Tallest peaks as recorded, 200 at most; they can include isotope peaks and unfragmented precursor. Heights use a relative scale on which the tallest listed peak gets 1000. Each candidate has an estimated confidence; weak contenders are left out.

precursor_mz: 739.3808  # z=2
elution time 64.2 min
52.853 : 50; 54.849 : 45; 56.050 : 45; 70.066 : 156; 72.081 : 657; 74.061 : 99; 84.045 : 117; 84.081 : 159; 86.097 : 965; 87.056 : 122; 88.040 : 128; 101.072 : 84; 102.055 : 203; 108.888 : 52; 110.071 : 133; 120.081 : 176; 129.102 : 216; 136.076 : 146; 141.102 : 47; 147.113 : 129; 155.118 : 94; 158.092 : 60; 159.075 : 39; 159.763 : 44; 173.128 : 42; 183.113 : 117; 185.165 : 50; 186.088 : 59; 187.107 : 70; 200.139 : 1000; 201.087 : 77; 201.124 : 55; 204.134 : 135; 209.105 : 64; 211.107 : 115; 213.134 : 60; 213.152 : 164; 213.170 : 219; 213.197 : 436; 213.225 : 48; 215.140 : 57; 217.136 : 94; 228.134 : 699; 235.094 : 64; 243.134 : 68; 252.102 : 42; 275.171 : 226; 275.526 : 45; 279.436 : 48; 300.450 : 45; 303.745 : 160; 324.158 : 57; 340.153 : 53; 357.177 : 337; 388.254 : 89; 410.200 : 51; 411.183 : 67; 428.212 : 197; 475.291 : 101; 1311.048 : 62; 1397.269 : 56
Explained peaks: 147.113 = y1+ +K, 204.134 = y2+ +G, 275.171 = y3+ +A, 388.254 = y4+ +I, 475.291 = y5+ +S, 228.134 = b2+ +NL, 357.177 = b3+ +E, 428.212 = b4+ +A, 129.102 = y1-H2O+, 187.107 = y2-NH3+, 211.107 = b2-NH3+, 340.153 = b3-NH3+, 410.200 = b4-H2O+, 411.183 = b4-NH3+, 87.056 = a1+, 200.139 = a2+, 173.128 = int(SI-CO), 183.113 = int(SI-H2O), 201.087 = int(EA), 201.124 = int(SI), 215.140 = int(LE-CO), 243.134 = int(LE), 72.081 = imm. V, 84.045 = imm. E-H2O, 84.081 = imm. K-NH3, 86.097 = imm. L/I, 88.040 = imm. D, 102.055 = imm. E, 120.081 = imm. F
Call: NLEAVFDDVSIAGK - 99%
Modified residues: none; Calculated monoisotopic mass: 1476.7460 Da; Precursor error: +0.7 ppm; Share of listed intensity explained: 69%; Cleavages seen: 8 of 13; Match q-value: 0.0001; Observed mass: 1476.747 Da; Order not fixed by the main ion series: N1-L2, V5-V9

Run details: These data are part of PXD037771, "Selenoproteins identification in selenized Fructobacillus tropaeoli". The sample is from Fructobacillus tropaeoli. The study examines how the lactic acid bacterium Fructobacillus tropaeoli CRL 2034 makes selenoproteins. Cells were grown with 0 or 5 ppm selenium, and their cell-free extracts were separated by size-exclusion chromatography with selenium detection by ICP-MS. The main selenium peak was then digested and analysed by shotgun proteomics. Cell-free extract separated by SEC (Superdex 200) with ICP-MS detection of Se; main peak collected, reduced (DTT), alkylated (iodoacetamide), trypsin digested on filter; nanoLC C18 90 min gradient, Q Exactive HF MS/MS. Experimental condition: strain: CRL 2034; material: cell-free extract; medium: MRSf; time: 24 h growth; extract: size-exclusion chromatography selenium peak fraction, trypsin digest. For digestion, trypsin was used. Note that the data were acquired on Q Exactive HF with HCD fragmentation.